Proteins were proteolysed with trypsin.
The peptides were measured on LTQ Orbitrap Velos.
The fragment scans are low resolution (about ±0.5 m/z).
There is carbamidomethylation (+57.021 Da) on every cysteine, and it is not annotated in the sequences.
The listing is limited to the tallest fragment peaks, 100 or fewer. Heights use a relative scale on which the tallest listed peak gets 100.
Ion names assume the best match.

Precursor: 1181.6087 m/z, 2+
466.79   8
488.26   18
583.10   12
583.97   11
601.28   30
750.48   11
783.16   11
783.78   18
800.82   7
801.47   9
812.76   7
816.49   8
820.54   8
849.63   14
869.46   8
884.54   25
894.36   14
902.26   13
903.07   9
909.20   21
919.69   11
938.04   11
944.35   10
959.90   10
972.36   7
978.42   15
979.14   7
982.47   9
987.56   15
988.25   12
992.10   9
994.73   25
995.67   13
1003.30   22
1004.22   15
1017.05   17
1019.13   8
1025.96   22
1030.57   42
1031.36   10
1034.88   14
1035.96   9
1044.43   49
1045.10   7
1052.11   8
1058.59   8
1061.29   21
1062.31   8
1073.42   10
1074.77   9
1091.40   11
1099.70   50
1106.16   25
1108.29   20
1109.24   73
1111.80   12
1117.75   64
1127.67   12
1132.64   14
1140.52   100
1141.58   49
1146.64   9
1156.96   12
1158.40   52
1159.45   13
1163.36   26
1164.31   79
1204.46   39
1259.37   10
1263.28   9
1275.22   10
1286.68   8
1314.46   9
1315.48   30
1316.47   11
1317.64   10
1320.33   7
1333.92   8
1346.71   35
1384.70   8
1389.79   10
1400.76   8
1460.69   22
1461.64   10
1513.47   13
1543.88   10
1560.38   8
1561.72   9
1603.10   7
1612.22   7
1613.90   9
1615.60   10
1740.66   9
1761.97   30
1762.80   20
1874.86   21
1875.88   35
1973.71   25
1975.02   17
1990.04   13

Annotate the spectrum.
488.26 is y4+, 750.48 is y6+, 849.63 is y7+, 978.42 is y8+, 1204.46 is y10+, 1460.69 is y12+, 1561.72 is y13+, 1761.97 is y15+, 1061.29 is y18++, 1117.75 is y19++, 601.28 is b5+, 801.47 is b7+, 902.26 is b8+, 1030.57 is b9+, 1158.40 is b10+, 1384.70 is b12+, 1874.86 is b16+, 938.04 is b16++, 1973.71 is b17+, 1044.43 is b18++, 1315.48 is y11-NH3+, 583.10 is b5-H2O+, 1140.52 is b10-H2O+, 903.07 is b8+ iso1, 1141.58 is b10-H2O+ iso1, 1159.45 is b10+ iso1, 1316.47 is y11-NH3+ iso1, 1461.64 is y12+ iso1, 1762.80 is y15+ iso1

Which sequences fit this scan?
KLDEDSLTKQPEEVFDVLEK
Assignment confidence: very high, 99%

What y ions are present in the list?
y4, y6, y7, y8, y10, y12, y13, y15, y18 and y19.

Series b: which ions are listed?
b5, b7, b8, b9, b10, b12, b16, b17 and b18.